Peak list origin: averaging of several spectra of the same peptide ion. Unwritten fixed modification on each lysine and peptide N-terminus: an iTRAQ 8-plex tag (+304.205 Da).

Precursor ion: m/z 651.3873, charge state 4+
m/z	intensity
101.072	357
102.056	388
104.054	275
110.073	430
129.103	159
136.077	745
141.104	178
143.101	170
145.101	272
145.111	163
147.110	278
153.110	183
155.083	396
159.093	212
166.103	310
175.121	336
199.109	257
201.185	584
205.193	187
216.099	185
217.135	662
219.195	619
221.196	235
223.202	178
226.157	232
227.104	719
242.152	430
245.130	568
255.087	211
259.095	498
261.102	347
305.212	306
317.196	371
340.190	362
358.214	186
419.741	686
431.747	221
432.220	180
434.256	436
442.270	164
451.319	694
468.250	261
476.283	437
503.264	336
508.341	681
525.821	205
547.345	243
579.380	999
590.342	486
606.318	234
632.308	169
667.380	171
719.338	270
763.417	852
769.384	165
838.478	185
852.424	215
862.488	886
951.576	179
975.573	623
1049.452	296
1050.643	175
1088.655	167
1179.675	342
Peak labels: 101.07 (Q immonium); 102.06 (E immonium); 242.15 (int(IAG)); 305.21 (cleaved tag); 340.19 (int(LPE)); 434.26 (b1); 451.32 (y1); 468.25 (int(QLPE)); 508.34 (y2); 547.35 (b2); 579.38 (y3); 763.42 (b4); 862.49 (b5); 975.57 (b6); 1088.66 (b7)
Match: EISEVLLQLPELQNIAGK
Est. probability: 99%
Other candidates: none found
Elemental formula: C103[13C]14H200N28[15N]2O35; Calculated mass: 2601.5203 Da; Intensity explained: 33%; Organism: Escherichia coli; Order not shown by the fragments: S3-E4, Q8-I15

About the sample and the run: Source organism: Escherichia coli. Peptides were fragmented with HCD.